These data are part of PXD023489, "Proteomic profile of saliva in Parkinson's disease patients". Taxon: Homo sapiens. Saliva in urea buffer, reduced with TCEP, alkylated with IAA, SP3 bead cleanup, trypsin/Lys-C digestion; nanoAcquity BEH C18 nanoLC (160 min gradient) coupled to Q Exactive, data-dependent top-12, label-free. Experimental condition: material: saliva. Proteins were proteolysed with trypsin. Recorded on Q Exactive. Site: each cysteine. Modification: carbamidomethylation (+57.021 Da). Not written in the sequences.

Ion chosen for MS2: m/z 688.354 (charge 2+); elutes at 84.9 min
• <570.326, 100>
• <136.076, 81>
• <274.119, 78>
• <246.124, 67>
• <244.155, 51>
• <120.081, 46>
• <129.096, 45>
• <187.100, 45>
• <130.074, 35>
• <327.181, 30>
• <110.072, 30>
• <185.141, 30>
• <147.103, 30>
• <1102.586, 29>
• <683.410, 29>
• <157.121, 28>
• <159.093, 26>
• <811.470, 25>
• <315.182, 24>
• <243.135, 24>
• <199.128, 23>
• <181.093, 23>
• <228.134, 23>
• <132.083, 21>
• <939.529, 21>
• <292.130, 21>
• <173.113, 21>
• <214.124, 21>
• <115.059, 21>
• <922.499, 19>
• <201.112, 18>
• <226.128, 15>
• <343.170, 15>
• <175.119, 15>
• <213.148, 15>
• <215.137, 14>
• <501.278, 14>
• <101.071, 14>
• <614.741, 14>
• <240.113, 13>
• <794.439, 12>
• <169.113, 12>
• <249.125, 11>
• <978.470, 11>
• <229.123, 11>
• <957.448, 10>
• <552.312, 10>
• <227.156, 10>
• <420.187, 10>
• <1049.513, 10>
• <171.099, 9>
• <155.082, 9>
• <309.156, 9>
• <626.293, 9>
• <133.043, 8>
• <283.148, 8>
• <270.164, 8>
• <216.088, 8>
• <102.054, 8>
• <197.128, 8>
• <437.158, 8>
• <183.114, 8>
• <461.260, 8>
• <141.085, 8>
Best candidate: SWYQQLPGTAPK - 90%
Modifications: none; Formula: C64H94N16O18; Theoretical neutral mass: 1374.6932 Da; Backbone bonds with an ion: 5 of 11; Observed mass: 1374.693 Da; Order not fixed by the main ion series: S1-W2, P7-K12
Matched peaks:
• <570.326, 100> y6
• <136.076, 81> imm. Y
• <274.119, 78> b2
• <246.124, 67> a2
• <244.155, 51> n/a
• <120.081, 46> n/a
• <129.096, 45> n/a
• <187.100, 45> n/a
• <130.074, 35> n/a
• <327.181, 30> n/a
• <110.072, 30> n/a
• <185.141, 30> n/a
• <147.103, 30> n/a
• <1102.586, 29> y10
• <683.410, 29> y7
• <157.121, 28> n/a
• <159.093, 26> imm. W
• <811.470, 25> y8
• <315.182, 24> n/a
• <243.135, 24> n/a
• <199.128, 23> n/a
• <181.093, 23> n/a
• <228.134, 23> n/a
• <132.083, 21> n/a
• <939.529, 21> y9
• <292.130, 21> n/a
• <173.113, 21> n/a
• <214.124, 21> n/a
• <115.059, 21> n/a
• <922.499, 19> y9-NH3
• <201.112, 18> n/a
• <226.128, 15> n/a
• <343.170, 15> n/a
• <175.119, 15> n/a
• <213.148, 15> n/a
• <215.137, 14> n/a
• <501.278, 14> n/a
• <101.071, 14> imm. Q
• <614.741, 14> n/a
• <240.113, 13> n/a
• <794.439, 12> y8-NH3
• <169.113, 12> n/a
• <249.125, 11> n/a
• <978.470, 11> n/a
• <229.123, 11> n/a
• <957.448, 10> n/a
• <552.312, 10> y6-H2O
• <227.156, 10> n/a
• <420.187, 10> int YQQ
• <1049.513, 10> n/a
• <171.099, 9> n/a
• <155.082, 9> n/a
• <309.156, 9> n/a
• <626.293, 9> n/a
• <133.043, 8> n/a
• <283.148, 8> n/a
• <270.164, 8> n/a
• <216.088, 8> n/a
• <102.054, 8> n/a
• <197.128, 8> n/a
• <437.158, 8> n/a
• <183.114, 8> n/a
• <461.260, 8> y9-H2O++
• <141.085, 8> n/a